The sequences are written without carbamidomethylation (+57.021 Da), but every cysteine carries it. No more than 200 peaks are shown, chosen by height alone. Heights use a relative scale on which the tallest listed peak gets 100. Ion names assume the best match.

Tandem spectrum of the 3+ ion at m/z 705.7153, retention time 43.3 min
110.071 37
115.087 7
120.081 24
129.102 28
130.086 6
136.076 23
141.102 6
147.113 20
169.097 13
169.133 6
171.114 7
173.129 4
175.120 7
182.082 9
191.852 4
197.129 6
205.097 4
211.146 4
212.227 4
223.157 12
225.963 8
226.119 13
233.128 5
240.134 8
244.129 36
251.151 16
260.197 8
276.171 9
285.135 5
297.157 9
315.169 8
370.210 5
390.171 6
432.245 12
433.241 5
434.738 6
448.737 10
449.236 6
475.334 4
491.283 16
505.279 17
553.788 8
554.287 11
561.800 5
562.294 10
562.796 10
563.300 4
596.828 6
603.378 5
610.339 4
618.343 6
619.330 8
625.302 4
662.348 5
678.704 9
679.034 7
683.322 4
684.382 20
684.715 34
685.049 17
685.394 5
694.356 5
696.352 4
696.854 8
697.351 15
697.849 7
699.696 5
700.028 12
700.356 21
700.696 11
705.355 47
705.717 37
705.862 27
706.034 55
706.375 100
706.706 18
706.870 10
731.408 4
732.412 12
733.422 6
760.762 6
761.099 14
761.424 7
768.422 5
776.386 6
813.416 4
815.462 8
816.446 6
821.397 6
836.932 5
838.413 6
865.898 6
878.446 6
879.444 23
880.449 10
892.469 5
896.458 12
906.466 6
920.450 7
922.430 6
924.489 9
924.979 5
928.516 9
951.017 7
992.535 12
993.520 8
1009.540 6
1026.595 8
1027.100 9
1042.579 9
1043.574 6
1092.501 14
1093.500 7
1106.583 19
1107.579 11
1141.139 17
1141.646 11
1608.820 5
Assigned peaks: 110.071 -> imm(H); 684.715 -> parent-CH4SO^3 isotope; 129.102 -> y1-H2O; 879.444 -> y7; 136.076 -> imm(Y); 700.356 -> parent-NH3^3 isotope; 684.382 -> parent-CH4SO^3; 147.113 -> y1; 1106.583 -> y9; 685.049 -> parent-CH4SO^3 2nd isotope; 505.279 -> b8^2; 251.151 -> b2; 896.458 -> b7; 700.028 -> parent-NH3^3; 223.157 -> a2; 992.535 -> y8; 732.412 -> y6; 700.696 -> parent-NH3^3 2nd isotope; 1107.579 -> y9 isotope; 448.737 -> b7^2; 562.796 -> b9^2 isotope; 562.294 -> b9^2; 880.449 -> y7 isotope; 1042.579 -> y9-CH4SO; 924.489 -> y15-NH3^2; 260.197 -> y2; 553.788 -> y9^2; 1009.540 -> b8; 733.422 -> y6 isotope; 130.086 -> y1-NH3; 821.397 -> b13^2; 878.446 -> b7-H2O; 390.171 -> internal LM(ox)E; 449.236 -> b7^2 isotope; 1043.574 -> y9-CH4SO isotope; 603.378 -> y5; 699.696 -> parent-H2O^3; 1608.820 -> y13; 563.300 -> b9^2 2nd isotope; 610.339 -> y10^2
Top hit: HLQKPYEINLM(ox)EELTLK
Estimated probability: 90%
Modified residues: oxidation on M11
Formula: C95H155N23O29S
Theoretical neutral mass: 2114.1082 Da
Matched intensity: 37%
Bond coverage: 11 of 16
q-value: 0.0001

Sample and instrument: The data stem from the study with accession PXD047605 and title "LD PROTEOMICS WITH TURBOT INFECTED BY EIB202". Sample source (organism): Scophthalmus maximus. Sample details: material: liver lipid droplets; time: 48 hours post-injection; treatment: PBS injection (control). Digestion protease: trypsin. Spectra were recorded on Q Exactive HF using HCD fragmentation.